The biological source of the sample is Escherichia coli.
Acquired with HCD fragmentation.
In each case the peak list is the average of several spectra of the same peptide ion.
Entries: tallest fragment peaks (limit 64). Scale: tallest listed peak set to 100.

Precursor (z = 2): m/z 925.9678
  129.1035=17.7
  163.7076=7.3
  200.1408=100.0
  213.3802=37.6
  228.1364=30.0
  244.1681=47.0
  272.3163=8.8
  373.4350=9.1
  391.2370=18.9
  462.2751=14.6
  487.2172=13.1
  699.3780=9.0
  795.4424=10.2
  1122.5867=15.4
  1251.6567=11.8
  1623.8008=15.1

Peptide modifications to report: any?
Yes. Modification(s): carbamidomethylation on S5.

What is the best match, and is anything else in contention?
{"AVGDS[+57.0215]LEAQQYGIAFPK": "99%"}

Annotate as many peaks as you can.
y1-18	129.1035
a3	200.1408
b3	228.1364
y2	244.1681
y3	391.2370
y4	462.2751
b5	487.2172
y7	795.4424
y10	1122.5867
y11	1251.6567
y14	1623.8008